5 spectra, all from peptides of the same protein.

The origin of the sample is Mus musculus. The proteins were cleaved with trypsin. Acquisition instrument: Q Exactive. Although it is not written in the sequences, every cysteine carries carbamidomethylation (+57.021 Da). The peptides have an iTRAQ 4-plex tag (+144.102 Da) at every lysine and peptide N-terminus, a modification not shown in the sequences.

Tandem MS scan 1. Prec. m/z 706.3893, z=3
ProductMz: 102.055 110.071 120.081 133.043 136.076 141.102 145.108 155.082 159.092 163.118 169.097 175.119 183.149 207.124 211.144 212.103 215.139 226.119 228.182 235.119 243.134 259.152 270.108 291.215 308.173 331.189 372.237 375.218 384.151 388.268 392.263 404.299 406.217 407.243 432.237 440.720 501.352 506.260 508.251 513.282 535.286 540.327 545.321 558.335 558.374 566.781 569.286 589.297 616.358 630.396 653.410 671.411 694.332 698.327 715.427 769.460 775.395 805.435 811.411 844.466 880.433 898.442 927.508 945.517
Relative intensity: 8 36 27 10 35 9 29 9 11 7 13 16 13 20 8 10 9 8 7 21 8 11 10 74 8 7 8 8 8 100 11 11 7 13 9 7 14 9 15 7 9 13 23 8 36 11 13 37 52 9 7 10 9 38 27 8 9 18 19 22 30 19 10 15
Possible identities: {"WTLAVETPACTLELPK": 0.99}
Matched peaks:
m/z 388.268: y2
m/z 291.215: y1
m/z 616.358: b4
m/z 145.108: tag ion
m/z 715.427: b5
m/z 545.321: b3
m/z 844.466: b6
m/z 945.517: b7
m/z 501.352: y3
m/z 159.092: Imm-W
m/z 927.508: b7-18
m/z 133.043: Imm-C(cam)
m/z 630.396: y4
m/z 432.237: b2
m/z 102.055: Imm-E
m/z 331.189: b1

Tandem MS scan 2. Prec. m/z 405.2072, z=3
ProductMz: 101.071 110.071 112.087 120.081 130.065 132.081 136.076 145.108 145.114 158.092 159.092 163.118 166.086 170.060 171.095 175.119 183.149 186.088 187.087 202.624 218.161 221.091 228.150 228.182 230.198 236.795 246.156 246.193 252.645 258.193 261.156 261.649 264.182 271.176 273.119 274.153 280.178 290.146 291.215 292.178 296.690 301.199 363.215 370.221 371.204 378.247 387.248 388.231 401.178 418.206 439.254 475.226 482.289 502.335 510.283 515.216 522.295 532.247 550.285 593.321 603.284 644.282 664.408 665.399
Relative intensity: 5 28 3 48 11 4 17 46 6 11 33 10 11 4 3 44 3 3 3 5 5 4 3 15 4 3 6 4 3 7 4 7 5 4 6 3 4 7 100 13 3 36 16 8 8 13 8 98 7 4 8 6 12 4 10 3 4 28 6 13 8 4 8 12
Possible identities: {"FAFTAGGQDR": 0.99}
Matched peaks:
m/z 120.081: Imm-F
m/z 145.108: tag ion
m/z 175.119: y1
m/z 532.247: y5
m/z 363.215: b2
m/z 292.178: b1
m/z 593.321: b4-18
m/z 482.289: a3
m/z 158.092: y1-17
m/z 510.283: b3
m/z 603.284: y6
m/z 290.146: y2
m/z 401.178: y3-17
m/z 475.226: y4
m/z 273.119: y2-17
m/z 264.182: a1
m/z 101.071: Imm-Q
m/z 418.206: y3
m/z 112.087: Imm-R-17
m/z 515.216: y5-17
m/z 186.088: internal AGG

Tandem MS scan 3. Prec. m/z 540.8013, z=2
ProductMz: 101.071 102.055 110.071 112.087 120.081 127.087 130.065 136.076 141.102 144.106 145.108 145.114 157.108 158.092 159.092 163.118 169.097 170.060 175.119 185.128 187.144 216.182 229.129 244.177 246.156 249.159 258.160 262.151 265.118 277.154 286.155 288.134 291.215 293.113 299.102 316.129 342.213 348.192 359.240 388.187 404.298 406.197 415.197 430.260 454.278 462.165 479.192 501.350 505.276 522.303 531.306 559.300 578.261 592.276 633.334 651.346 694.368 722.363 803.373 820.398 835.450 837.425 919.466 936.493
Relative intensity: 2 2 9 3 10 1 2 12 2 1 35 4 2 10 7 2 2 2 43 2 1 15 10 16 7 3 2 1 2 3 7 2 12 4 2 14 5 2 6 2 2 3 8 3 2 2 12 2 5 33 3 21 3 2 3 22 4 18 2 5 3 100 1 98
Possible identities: {"VWEYLAR": 0.99}
Matched peaks:
m/z 837.425: y6
m/z 175.119: y1
m/z 145.108: tag ion
m/z 522.303: y4
m/z 651.346: y5
m/z 559.300: b3
m/z 722.363: b4
m/z 244.177: b1
m/z 216.182: a1
m/z 316.129: internal WE
m/z 479.192: internal WEY
m/z 136.076: Imm-Y
m/z 229.129: y2-17
m/z 158.092: y1-17
m/z 246.156: y2
m/z 159.092: Imm-W
m/z 359.240: y3
m/z 342.213: y3-17
m/z 505.276: y4-17
m/z 820.398: y6-17
m/z 694.368: a4
m/z 293.113: internal EY
m/z 277.154: internal YL
m/z 835.450: b5
m/z 249.159: internal YL-28
m/z 633.334: y5-18
m/z 406.197: internal EYL
m/z 430.260: b2
m/z 531.306: a3
m/z 112.087: Imm-R-17
m/z 592.276: internal WEYL
m/z 388.187: internal EYL-18
m/z 185.128: internal LA
m/z 288.134: internal WE-28
m/z 265.118: internal EY-28
m/z 348.192: internal YLA
m/z 102.055: Imm-E
m/z 157.108: y1-18

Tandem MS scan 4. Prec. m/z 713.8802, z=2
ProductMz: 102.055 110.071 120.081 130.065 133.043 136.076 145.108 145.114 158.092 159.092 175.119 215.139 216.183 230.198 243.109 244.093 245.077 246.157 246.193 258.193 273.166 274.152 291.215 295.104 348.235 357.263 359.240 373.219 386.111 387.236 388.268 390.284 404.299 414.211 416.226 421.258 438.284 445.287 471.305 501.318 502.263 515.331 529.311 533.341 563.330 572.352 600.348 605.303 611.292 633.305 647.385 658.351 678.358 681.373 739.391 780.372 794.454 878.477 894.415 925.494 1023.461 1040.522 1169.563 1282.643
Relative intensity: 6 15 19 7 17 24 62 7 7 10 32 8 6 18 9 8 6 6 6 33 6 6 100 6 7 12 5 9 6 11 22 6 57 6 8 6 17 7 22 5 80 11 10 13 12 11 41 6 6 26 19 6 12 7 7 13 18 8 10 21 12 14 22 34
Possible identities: {"IEDMFNEIK": 0.99}
Matched peaks:
m/z 291.215: y1
m/z 502.263: b3
m/z 145.108: tag ion
m/z 404.299: y2
m/z 258.193: b1
m/z 633.305: b4
m/z 1169.563: y8
m/z 925.494: y6
m/z 647.385: y4
m/z 120.081: Imm-F
m/z 794.454: y5
m/z 230.198: a1
m/z 1040.522: y7
m/z 780.372: b5
m/z 533.341: y3
m/z 1023.461: b7
m/z 387.236: b2
m/z 515.331: y3-18
m/z 894.415: b6
m/z 244.093: internal NE
m/z 245.077: internal ED
m/z 102.055: Imm-E
m/z 359.240: a2

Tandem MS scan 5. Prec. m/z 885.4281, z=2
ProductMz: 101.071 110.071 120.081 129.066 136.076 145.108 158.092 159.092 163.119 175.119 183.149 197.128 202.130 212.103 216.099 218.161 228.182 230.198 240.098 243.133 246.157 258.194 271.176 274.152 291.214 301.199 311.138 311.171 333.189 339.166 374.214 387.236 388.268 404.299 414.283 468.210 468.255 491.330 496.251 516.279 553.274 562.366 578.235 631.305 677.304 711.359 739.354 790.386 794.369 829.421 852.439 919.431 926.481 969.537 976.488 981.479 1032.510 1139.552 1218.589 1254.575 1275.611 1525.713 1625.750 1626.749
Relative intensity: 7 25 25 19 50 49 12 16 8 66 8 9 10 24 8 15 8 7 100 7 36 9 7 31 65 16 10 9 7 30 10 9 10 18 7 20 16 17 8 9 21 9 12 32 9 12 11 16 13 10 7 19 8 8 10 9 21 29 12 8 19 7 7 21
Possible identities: {"ELEDYFYYSQIR": 0.99}
Matched peaks:
m/z 175.119: y1
m/z 136.076: Imm-Y
m/z 145.108: tag ion
m/z 246.157: a1
m/z 631.305: b4
m/z 274.152: b1
m/z 1139.552: y8
m/z 120.081: Imm-F
m/z 794.369: b5
m/z 158.092: y1-17
m/z 976.488: y7
m/z 829.421: y6
m/z 516.279: b3
m/z 387.236: b2
m/z 1254.575: y9
m/z 101.071: Imm-Q
m/z 271.176: y2-17

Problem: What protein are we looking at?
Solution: Cilia- and flagella-associated protein 251 (Cfap251, E9Q743).

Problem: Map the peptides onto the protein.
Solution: WTLAVETPACTLELPK (526-541), VWEYLAR (880-886), FAFTAGGQDR (1055-1064), ELEDYFYYSQIR (1105-1116), IEDMFNEIK (1153-1161).

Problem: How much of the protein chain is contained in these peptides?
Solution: 54/1299 residues (4%).